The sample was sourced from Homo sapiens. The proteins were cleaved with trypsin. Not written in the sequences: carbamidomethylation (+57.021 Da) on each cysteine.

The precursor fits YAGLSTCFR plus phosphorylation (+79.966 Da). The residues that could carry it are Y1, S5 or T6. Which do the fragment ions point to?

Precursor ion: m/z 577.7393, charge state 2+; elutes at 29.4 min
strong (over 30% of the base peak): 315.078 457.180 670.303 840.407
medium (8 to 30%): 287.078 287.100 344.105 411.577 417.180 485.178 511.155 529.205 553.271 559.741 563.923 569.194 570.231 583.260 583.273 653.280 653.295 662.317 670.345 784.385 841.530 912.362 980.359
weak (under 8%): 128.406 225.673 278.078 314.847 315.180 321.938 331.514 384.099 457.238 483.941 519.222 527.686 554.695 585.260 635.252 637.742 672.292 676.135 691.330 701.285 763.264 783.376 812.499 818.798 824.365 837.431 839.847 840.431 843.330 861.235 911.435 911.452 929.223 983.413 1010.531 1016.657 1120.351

Checked against b2 at 315.078, y5 at 670.303 and y7 at 840.407: Y1 fits, no fit for S5. Modification at Y1 explains b2 at 315.078, y5 at 670.303 and y7 at 840.407; modification at T6 does not. The site of modification is Y1; the peptide is Y[+79.9663]AGLSTCFR.

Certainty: 99%
Peak assignments:
* 583.260 = y4
* 670.303 = y5
* 783.376 = y6
* 840.407 = y7
* 911.435 = y8
* 315.078 = b2
* 485.178 = b4
* 980.359 = b8
* 653.280 = y5-NH3
* 287.078 = a2
* 344.105 = a3
* 457.180 = a4